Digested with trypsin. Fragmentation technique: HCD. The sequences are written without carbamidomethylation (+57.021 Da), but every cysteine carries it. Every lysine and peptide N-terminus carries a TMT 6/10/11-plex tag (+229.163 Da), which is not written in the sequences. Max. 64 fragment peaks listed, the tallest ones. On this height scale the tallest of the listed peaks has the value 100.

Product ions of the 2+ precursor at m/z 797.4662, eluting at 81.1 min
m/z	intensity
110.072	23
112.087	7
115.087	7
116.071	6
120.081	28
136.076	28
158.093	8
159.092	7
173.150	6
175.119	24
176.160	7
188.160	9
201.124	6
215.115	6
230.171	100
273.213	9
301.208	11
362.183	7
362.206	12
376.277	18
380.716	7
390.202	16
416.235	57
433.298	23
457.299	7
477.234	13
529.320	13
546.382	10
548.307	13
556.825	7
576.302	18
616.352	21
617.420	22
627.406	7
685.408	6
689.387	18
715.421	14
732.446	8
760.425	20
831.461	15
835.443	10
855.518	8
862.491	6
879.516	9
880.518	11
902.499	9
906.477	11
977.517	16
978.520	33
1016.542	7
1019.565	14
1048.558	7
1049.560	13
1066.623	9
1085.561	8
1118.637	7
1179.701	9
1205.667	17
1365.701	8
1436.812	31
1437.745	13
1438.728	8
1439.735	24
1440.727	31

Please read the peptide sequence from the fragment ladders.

The precursor's neutral mass is 1592.918 Da, given m/z 797.4662 and charge 2+.

We read the y series from the C-terminus, starting from water plus a proton (19.018):
y1 376.277: +357.259 = K(+229.16)
y2 433.298: +57.021 = G
y3 546.382: +113.084 = L/I
y4 617.420: +71.038 = A
y5 732.446: +115.026 = D
y6 879.516: +147.070 = F
From the last y ion up to MH+: 714.41 = an unread stretch

Series: b; read from: N-terminus; start: a proton (1.007):
b1 301.208: +300.201 = A with the terminal +229.16
b2 416.235: +115.027 = D
b3 529.320: +113.085 = L/I
b4 616.352: +87.032 = S
b5 715.421: +99.069 = V
b6 862.491: +147.070 = F
b7 977.517: +115.026 = D
b8 1048.558: +71.041 = A
Beyond the last b ion, up to the whole peptide (MH+, less water): 527.36 = an unread stretch

The peptide in the match is ADLSVFDALGK, at 1592.918 Da by calculation. These steps cannot tell L from I.

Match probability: 99%
Fragment assignments: 120.081 imm(F) | 230.171 cleaved tag | 273.213 a1 | 301.208 b1 | 376.277 y1 | 416.235 b2 | 433.298 y2 | 529.320 b3 | 546.382 y3 | 616.352 b4 | 617.420 y4 | 715.421 b5 | 732.446 y5 | 862.491 b6 | 879.516 y6 | 977.517 b7 | 1048.558 b8